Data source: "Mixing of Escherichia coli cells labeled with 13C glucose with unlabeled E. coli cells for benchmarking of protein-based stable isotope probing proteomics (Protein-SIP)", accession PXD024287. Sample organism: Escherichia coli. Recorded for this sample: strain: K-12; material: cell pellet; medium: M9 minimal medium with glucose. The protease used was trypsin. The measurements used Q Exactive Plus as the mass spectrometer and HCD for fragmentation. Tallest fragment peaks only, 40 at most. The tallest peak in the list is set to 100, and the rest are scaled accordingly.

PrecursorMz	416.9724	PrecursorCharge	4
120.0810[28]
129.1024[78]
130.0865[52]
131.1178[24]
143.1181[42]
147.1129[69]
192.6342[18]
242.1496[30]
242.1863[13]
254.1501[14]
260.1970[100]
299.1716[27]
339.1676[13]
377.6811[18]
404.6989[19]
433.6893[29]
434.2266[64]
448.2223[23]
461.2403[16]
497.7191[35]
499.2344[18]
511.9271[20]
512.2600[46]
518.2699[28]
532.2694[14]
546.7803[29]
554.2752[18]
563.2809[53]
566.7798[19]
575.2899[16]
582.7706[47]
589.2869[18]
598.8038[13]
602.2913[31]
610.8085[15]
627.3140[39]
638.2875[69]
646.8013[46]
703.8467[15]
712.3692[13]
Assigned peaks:
immonium F 120.0810
y1-H2O 129.1024
y1-NH3 130.0865
y1 147.1129
b2 242.1496
y2-H2O 242.1863
y2 260.1970
b3 299.1716
y7(2+) 404.6989
y8(2+) 461.2403
y10-H2O(2+) 554.2752
y10(2+) 563.2809
y11(2+) 598.8038
y12(2+) 627.3140
y14-NH3(2+) 703.8467
y14(2+) 712.3692
Putative peptide: IQGIGAGFIPANLDLK with a calcium ion in place of two protons (+37.947 Da); the site is not settled (good)
Protein match: Cysteine synthase A (cysK, P0ABK6) | Protein positions: 227-242 | Taxon: Escherichia coli | Neutral mass: 1663.860 Da